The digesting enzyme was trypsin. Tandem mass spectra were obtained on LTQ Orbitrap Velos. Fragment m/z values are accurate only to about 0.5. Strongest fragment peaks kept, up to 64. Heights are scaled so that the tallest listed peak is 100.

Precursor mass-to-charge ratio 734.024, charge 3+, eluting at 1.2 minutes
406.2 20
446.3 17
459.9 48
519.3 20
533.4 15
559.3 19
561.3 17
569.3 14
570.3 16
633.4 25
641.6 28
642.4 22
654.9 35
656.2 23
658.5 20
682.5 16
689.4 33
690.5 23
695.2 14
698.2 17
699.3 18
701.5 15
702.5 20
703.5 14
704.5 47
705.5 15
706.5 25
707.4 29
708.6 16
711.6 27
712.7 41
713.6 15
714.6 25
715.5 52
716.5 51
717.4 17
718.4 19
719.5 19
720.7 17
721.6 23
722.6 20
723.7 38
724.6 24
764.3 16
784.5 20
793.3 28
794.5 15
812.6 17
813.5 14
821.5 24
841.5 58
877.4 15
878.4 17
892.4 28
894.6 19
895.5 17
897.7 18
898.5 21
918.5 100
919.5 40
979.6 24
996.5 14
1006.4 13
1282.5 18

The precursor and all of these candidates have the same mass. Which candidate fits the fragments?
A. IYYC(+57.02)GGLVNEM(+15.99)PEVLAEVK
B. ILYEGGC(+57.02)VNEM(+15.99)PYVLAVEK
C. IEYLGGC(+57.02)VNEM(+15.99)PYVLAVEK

C = IEYLGGC(+57.02)VNEM(+15.99)PYVLAVEK.

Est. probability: 99%
Fragment assignments: 446.3 y4, 559.3 y5, 658.5 y6, 821.5 y7, 918.5 y8, 459.9 y8++, 533.4 y9++, 654.9 y11++, 704.5 y12++, 784.5 y13++, 841.5 y15++, 979.6 y17++, 406.2 b3, 519.3 b4, 633.4 b6, 793.3 b7, 892.4 b8, 1006.4 b9, 1282.5 b11, 794.5 b7 13C, 919.5 y8 13C